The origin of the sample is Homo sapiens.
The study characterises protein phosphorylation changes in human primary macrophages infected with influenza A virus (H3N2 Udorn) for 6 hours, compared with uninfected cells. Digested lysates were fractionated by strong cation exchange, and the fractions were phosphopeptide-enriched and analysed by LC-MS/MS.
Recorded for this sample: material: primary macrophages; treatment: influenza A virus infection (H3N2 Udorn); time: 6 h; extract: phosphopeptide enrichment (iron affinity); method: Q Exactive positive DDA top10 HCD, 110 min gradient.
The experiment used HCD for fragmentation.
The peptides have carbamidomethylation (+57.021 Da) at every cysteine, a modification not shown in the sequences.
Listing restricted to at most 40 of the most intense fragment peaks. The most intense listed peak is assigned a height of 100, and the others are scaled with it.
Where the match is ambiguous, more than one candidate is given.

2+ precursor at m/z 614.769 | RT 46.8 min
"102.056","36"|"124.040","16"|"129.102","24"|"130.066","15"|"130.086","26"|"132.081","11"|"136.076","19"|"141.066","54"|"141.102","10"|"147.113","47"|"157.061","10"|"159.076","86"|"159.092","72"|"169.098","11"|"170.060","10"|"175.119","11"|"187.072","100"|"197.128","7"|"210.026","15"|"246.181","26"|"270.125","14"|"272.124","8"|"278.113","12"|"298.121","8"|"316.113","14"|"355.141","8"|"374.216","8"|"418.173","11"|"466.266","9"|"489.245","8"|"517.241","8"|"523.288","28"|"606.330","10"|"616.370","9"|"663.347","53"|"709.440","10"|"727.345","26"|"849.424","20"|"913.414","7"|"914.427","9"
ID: GEEWGM[+15.9949]GGYVK
Est. probability: 99%
Protein: Procathepsin L (CTSL, P07711)
Protein positions: 303-313
Precursor neutral mass: 1227.523 Da
Order not fixed by the main ion series: G1-E2, G5-M6, G8-Y9
Peak assignments: y1 147.113 | y2 246.181 | y4 466.266 | y5 523.288 | y7 727.345 | b2 187.072 | b3 316.113 | y1-H2O 129.102 | y1-NH3 130.086 | y7-CH4SO 663.347 | y8-CH4SO 849.424 | a2 159.076 | GGY internal 278.113 | imm(E) 102.056 | imm(Y) 136.076 | imm(W) 159.092